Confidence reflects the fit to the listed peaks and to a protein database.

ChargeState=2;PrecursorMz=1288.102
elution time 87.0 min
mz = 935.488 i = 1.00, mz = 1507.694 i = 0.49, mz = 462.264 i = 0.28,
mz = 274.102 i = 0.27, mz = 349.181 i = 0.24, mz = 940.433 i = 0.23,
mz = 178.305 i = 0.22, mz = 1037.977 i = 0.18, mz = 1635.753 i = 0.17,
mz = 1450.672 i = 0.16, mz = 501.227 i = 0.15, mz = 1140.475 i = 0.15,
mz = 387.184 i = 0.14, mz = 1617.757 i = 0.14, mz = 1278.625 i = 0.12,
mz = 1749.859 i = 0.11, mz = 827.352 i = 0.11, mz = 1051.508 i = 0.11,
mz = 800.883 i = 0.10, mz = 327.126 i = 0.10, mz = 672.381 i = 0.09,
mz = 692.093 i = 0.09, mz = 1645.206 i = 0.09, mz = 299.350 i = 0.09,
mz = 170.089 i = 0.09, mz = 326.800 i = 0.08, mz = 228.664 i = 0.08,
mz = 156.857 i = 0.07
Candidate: (+57.02)-TDLNPDNLQGGDDLDPNYVLSSR (70%)
Measured neutral mass: 2574.189 Da
Annotated peaks:
mz = 935.488 i = 1.00 label = y8, mz = 1507.694 i = 0.49 label = y14, mz = 462.264 i = 0.28 label = y4,
mz = 274.102 i = 0.27 label = b2, mz = 349.181 i = 0.24 label = y3, mz = 940.433 i = 0.23 label = b8,
mz = 178.305 i = 0.22 label = n/a, mz = 1037.977 i = 0.18 label = y19++, mz = 1635.753 i = 0.17 label = y15,
mz = 1450.672 i = 0.16 label = y13, mz = 501.227 i = 0.15 label = b4, mz = 1140.475 i = 0.15 label = n/a,
mz = 387.184 i = 0.14 label = b3, mz = 1617.757 i = 0.14 label = n/a, mz = 1278.625 i = 0.12 label = y11,
mz = 1749.859 i = 0.11 label = n/a, mz = 827.352 i = 0.11 label = b7, mz = 1051.508 i = 0.11 label = n/a,
mz = 800.883 i = 0.10 label = n/a, mz = 327.126 i = 0.10 label = int NPD, mz = 672.381 i = 0.09 label = n/a,
mz = 692.093 i = 0.09 label = n/a, mz = 1645.206 i = 0.09 label = n/a, mz = 299.350 i = 0.09 label = n/a,
mz = 170.089 i = 0.09 label = n/a, mz = 326.800 i = 0.08 label = n/a, mz = 228.664 i = 0.08 label = n/a,
mz = 156.857 i = 0.07 label = n/a

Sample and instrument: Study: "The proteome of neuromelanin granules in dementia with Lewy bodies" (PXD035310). Biological source: Homo sapiens. Digestion protease: trypsin. Peptides were fragmented with HCD and the spectra were recorded on Orbitrap Fusion Lumos.